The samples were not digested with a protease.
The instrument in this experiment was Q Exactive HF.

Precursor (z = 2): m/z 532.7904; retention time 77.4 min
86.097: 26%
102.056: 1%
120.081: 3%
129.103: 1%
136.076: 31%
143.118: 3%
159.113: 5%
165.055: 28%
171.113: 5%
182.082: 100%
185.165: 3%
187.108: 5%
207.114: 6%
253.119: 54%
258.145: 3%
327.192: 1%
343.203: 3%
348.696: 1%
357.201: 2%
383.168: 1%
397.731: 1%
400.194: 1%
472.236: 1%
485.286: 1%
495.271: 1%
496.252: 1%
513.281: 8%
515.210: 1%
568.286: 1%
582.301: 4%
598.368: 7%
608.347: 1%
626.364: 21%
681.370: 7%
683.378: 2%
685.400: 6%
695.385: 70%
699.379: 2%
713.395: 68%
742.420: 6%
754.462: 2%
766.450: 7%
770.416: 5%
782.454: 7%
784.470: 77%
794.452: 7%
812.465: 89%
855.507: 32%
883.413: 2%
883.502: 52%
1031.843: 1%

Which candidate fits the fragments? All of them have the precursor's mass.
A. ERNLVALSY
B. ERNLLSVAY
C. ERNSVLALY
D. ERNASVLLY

Best fit: B
Number of matched b and y ions: 5 for A, 9 for B, 5 for C and 4 for D.

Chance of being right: 99%
Marked peaks:
86.10 → L/I immonium
102.06 → a1
136.08 → Y immonium
143.12 → internal VA-CO
159.11 → internal SV-CO
171.11 → internal VA
182.08 → y1
187.11 → internal SV
253.12 → y2
258.15 → internal SVA
357.20 → b6^2
383.17 → b3-NH3
397.73 → b7-H2O^2
400.19 → b3
485.29 → a4
495.27 → b4-H2O
496.25 → b4-NH3
513.28 → b4
598.37 → a5
608.35 → b5-H2O
626.36 → b5
685.40 → a6
695.39 → b6-H2O
713.40 → b6
784.47 → a7
794.45 → b7-H2O
812.47 → b7
855.51 → a8
883.50 → b8